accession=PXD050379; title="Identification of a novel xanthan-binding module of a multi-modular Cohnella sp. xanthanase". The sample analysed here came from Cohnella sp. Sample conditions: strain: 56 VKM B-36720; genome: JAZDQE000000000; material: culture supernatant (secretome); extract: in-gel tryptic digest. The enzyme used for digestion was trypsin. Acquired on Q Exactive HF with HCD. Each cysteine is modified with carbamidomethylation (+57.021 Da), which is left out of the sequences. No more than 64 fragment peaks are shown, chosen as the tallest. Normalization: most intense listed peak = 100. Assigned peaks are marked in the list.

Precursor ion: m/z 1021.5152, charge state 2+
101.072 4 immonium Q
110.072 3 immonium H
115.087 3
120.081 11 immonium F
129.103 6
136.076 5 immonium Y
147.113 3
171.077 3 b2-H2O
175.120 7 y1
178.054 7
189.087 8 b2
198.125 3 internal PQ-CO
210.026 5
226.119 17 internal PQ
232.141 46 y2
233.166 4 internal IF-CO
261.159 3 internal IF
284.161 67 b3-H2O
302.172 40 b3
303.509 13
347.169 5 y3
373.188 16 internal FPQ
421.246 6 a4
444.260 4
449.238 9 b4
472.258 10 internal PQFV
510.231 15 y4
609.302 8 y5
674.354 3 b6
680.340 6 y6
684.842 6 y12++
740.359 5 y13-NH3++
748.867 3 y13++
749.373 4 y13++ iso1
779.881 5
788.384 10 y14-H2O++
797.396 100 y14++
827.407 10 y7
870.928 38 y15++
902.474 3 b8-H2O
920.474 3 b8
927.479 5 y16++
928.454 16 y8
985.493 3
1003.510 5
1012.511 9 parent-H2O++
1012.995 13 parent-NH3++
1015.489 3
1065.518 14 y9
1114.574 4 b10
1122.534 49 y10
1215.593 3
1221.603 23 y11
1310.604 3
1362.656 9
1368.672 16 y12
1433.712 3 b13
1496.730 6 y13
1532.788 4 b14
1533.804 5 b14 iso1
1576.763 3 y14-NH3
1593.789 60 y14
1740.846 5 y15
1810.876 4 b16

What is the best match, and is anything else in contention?
STIFPQFVGHTFAVYDGR
Confidence: very high
Also possible: none in contention

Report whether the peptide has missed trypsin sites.
Zero missed sites.